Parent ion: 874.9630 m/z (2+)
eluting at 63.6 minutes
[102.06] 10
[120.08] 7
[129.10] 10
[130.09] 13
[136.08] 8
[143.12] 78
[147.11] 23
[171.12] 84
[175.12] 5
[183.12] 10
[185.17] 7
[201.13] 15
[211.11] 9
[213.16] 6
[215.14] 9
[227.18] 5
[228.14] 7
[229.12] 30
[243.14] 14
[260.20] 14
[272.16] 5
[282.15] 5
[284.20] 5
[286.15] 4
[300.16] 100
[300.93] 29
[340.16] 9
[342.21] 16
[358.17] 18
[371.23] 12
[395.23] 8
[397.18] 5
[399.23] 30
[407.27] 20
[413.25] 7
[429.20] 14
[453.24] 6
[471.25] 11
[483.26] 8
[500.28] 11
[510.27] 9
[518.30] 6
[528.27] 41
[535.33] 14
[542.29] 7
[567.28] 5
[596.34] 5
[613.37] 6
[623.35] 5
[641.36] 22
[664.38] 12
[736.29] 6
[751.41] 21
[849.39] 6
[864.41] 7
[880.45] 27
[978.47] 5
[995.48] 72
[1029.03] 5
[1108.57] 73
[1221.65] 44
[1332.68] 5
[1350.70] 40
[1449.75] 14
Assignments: 147.11 [y1 +K], 260.20 [y2 +L], 407.27 [y3 +F], 535.33 [y4 +Q], 664.38 [y5 +E], 751.41 [y6 +S], 880.45 [y7 +E], 995.48 [y8 +D], 1108.57 [y9 +L], 1221.65 [y10 +I], 1350.70 [y11 +E], 171.12 [b2 +GI], 300.16 [b3 +E], 399.23 [b4 +V], 528.27 [b5 +E], 641.36 [b6 +I], 129.10 [y1-18], 130.09 [y1-17], 518.30 [y4-17], 1332.68 [y11-18], 282.15 [b3-18], 510.27 [b5-18], 623.35 [b6-18], 143.12 [a2], 272.16 [a3], 371.23 [a4], 500.28 [a5], 613.37 [a6], 201.13 [EV-28 internal], 211.11 [EV-18 internal], 215.14 [IE-28 internal], 227.18 [IL internal], 229.12 [EV internal], 243.14 [IE internal], 340.16 [EVE-18 internal], 342.21 [IEV internal], 358.17 [EVE internal], 471.25 [IEVE internal], 102.06 [Imm-E], 120.08 [Imm-F]
Candidate peptides:
#1 GIEVEILDESEQFLK (secure, 99%)
Modifications: none
Molecular formula: C78H125N17O28
Theoretical neutral mass: 1747.8880 Da
Precursor error: +13.4 ppm
Matched intensity: 83%
Species: Carnobacterium divergens
Measured neutral mass: 1747.911 Da
Order not fixed by the main ion series: G1-I2

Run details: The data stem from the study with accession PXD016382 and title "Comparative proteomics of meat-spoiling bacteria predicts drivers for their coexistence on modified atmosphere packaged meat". The proteins were cleaved with trypsin. The fragmentation method was HCD, and the measurements were made on Q Exactive HF-X.